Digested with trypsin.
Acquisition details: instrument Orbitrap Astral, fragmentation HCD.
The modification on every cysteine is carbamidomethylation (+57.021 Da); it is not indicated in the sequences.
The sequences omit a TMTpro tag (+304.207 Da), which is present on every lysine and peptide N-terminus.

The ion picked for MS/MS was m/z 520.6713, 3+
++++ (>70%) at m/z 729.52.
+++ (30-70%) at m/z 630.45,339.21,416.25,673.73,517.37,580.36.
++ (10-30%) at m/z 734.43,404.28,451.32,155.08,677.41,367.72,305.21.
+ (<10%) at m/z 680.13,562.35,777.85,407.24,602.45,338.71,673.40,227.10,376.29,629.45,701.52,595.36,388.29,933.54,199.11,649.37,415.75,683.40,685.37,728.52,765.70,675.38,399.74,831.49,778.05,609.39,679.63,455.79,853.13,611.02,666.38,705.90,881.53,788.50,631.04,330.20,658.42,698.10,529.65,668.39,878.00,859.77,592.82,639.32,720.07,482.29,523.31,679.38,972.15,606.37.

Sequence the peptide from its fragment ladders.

Charge 3+ and m/z 520.6713 put the neutral mass of the precursor at 1558.992 Da.

The y ions, taken from the C-terminus, build up from water plus a proton (19.018):
y1 451.32: +432.30 = K(+304.21)
y2 580.36: +129.04 = E
y3 677.41: +97.05 = P
y4 734.43: +57.02 = G
y5 831.49: +97.06 = P
The last y ion falls 728.51 short of MH+, which corresponds to a gap that this step does not resolve

Here is the b series, read from the N-terminus and starting from a proton (1.007):
b1 404.28: +403.27 = V with the terminal +304.21
b2 517.37: +113.09 = L/I
b3 630.45: +113.08 = L/I
b4 729.52: +99.07 = V

VLLVPGPEK, calculated mass 1558.994 Da, is the peptide that was matched. The steps do not tell L from I, so the letters chosen there are not shown by the ladders.

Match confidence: firm
Annotated peaks: 451.32 (y1), 580.36 (y2), 677.41 (y3), 339.21 (y3++), 734.43 (y4), 367.72 (y4++), 831.49 (y5), 416.25 (y5++), 404.28 (b1), 517.37 (b2), 630.45 (b3), 729.52 (b4), 562.35 (y2-H2O), 330.20 (y3-H2O++), 407.24 (y5-H2O++), 376.29 (a1), 602.45 (a3), 701.52 (a4), 155.08 (int. PG), 199.11 (int. PE-CO), 227.10 (int. PE), 305.21 (intact tag)